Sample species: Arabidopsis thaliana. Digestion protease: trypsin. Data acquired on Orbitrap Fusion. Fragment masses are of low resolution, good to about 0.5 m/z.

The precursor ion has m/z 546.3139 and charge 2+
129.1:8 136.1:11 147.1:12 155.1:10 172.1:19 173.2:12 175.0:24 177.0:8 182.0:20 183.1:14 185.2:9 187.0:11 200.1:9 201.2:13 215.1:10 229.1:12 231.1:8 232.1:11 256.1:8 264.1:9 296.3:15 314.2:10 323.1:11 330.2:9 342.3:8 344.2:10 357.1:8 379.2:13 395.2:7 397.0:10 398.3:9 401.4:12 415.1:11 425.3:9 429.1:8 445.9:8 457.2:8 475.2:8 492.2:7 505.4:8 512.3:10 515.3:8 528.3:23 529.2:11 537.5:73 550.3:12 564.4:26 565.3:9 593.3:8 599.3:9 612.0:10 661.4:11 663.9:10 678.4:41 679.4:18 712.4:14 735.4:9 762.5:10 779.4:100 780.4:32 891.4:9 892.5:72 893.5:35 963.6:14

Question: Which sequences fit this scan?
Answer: QAITNYLLR
Est. probability: 99%
Also possible: none close

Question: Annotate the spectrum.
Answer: 136.1 Imm-Y | 172.1 a2 | 175.0 y1 | 182.0 b2-18 | 200.1 b2 | 296.3 b3-17 | 401.4 y3 | 528.3 b5 | 529.2 b5+i | 537.5 prec-18(2+) | 564.4 y4 | 565.3 y4+i | 661.4 y5-17 | 678.4 y5 | 679.4 y5+i | 762.5 y6-17 | 779.4 y6 | 780.4 y6+i | 892.5 y7 | 893.5 y7+i | 963.6 y8

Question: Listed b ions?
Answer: b2 and b5.

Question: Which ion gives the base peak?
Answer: That peak, m/z 779.4, is y6: the last 6 residues (TNYLLR), charge 1+.

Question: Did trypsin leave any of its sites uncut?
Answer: There are none.